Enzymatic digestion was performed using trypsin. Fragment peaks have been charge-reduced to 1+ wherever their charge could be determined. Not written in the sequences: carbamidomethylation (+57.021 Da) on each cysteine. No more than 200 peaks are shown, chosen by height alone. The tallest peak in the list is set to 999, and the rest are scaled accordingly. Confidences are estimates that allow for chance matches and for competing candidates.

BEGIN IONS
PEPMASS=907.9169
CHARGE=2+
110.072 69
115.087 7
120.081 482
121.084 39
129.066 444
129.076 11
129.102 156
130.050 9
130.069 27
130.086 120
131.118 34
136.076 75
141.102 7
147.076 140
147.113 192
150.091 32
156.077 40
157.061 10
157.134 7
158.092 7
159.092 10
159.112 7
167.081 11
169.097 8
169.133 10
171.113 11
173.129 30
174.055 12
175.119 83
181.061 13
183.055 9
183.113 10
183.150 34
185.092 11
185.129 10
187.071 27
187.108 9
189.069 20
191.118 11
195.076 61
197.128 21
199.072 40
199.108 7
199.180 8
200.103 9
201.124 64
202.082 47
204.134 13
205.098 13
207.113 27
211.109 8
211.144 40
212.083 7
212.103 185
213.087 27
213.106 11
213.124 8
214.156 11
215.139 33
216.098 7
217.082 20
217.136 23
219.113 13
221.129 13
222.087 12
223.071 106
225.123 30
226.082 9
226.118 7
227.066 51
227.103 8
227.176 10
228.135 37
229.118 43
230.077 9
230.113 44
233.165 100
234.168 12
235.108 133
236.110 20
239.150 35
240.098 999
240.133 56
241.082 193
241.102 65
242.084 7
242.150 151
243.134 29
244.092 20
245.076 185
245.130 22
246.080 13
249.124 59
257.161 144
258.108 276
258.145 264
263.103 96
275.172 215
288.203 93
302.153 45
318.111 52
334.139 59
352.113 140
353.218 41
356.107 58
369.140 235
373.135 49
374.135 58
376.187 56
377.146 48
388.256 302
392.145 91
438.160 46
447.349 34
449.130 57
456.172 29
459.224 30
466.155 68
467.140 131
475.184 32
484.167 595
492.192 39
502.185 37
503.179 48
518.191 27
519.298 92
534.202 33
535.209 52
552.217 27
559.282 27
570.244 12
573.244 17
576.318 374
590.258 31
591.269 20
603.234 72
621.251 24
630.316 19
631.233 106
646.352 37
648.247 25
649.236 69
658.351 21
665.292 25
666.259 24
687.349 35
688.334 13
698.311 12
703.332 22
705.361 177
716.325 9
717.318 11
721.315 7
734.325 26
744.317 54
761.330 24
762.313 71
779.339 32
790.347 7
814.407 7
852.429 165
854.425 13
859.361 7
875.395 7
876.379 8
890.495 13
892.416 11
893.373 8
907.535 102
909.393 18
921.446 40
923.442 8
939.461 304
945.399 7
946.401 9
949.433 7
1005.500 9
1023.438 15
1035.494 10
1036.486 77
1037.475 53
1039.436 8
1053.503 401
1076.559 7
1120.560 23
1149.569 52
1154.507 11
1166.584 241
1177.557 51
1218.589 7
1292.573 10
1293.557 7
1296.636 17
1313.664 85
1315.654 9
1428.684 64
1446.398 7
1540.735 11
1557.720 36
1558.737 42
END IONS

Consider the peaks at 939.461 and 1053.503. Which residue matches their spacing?
Subtraction gives 114.042, which matches the residue mass of asparagine (N) (114.043).

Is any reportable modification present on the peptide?
No, there is none to report.

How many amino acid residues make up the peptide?
The peptide is 15 residues long.

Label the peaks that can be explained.
240.098 b2-H2O, 484.167 b4-H2O, 120.081 imm F, 1053.503 y9, 576.318 y5, 939.461 y8, 388.256 y3, 258.108 b2, 258.145 y2-NH3, 1166.584 y10, 369.140 b3-H2O, 275.172 y2, 241.082 b2-NH3, 147.113 y1, 245.076 ED internal, 705.361 y6, 852.429 y7, 129.102 y1-H2O, 242.150 LQ internal, 257.161 y2-H2O, 235.108 SF internal, 130.086 y1-NH3, 631.233 b5-H2O, 263.103 DF internal, 519.298 y4, 392.145 EDF internal, 1313.664 y11, 1036.486 y9-NH3, 241.102 b2-H2O iso1, 1428.684 y12, 334.139 FEG internal, 374.135 EDF-H2O internal, 376.187 DFL internal, 744.317 b6-H2O, 318.111 EGM internal, 1149.569 y10-NH3, 227.066 ED-H2O internal, 373.135 QED internal, 202.082 NS internal, 302.153 GML internal, 230.113 a2, 1558.737 y13 iso1, 921.446 y8-H2O, 121.084 imm F iso1, 228.135 LN internal, 1557.720 y13, 687.349 y6-H2O, 187.071 EG internal, 207.113 SF-CO internal, 217.136 ML-CO internal, 245.130 ML internal, 189.069 GM internal, 217.082 ED-CO internal, 236.110 SF internal iso1, 1296.636 y11-NH3, 688.334 y6-NH3, 246.080 ED internal iso1, 214.156 LQ-CO internal, 1035.494 y9-H2O, 876.379 b7, 242.084 b2-NH3 iso1, 945.399 b8-H2O

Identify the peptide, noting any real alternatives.
EQEDFLNSFEGMLQK - 0.99

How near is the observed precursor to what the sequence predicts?
The m/z should be 907.9169 in theory, so the error is 0.0 ppm.

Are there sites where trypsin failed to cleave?
Missed sites: 0.

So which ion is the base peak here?
Peak at m/z 240.098, assigned b2-H2O: the first 2 residues (EQ), charge 1+ after loss of water.

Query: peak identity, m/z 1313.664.
The peak at m/z 1313.664 is the ion y11, which here means the last 11 residues (FLNSFEGMLQK), charge 1+.